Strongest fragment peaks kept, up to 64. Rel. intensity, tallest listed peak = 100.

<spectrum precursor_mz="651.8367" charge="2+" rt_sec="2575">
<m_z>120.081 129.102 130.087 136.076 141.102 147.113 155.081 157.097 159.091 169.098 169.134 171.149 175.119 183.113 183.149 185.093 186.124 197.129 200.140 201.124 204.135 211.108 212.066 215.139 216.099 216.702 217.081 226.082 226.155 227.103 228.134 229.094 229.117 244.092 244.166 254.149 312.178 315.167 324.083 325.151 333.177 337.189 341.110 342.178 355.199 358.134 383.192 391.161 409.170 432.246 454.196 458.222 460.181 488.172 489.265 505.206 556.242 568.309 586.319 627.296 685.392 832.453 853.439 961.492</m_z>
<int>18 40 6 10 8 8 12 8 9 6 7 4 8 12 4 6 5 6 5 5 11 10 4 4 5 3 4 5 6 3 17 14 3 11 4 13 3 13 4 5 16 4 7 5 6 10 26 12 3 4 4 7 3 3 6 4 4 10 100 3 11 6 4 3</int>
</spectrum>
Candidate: INNEFVPGVEGK
Chance of being right: 99%
Molecular formula: C58H91N15O19 | Error: -2.1 ppm | Share of listed intensity explained: 75% | Bonds covered: 10 of 11 | Peptide ends: one end was not made by the enzyme | Stretches of unproven order: I1-N2
Annotation:
147.113 → y1 +K
204.135 → y2 +G
333.177 → y3 +E
432.246 → y4 +V
489.265 → y5 +G
586.319 → y6 +P
685.392 → y7 +V
832.453 → y8 +F
961.492 → y9 +E
228.134 → b2 +IN
342.178 → b3 +N
129.102 → y1-H2O
130.087 → y1-NH3
186.124 → y2-H2O
315.167 → y3-H2O
568.309 → y6-H2O
211.108 → b2-NH3
325.151 → b3-NH3
454.196 → b4-NH3
200.140 → a2
155.081 → int. PG
157.097 → int. GV
169.134 → int. VP-CO
197.129 → int. VP
201.124 → int. VE-CO
216.099 → int. NE-CO
226.082 → int. NE-H2O
229.094 → int. NN
229.117 → int. VE
244.092 → int. NE
254.149 → int. VPG
358.134 → int. NNE
383.192 → int. PGVE
391.161 → int. NEF
505.206 → int. NNEF
120.081 → imm(F)

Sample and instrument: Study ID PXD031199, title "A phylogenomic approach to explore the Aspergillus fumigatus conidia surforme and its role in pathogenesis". Sample details: material: conidial surface peptides (trypsin shaving); medium: potato dextrose agar. Cleaved with trypsin. Instrument used: Q Exactive HF.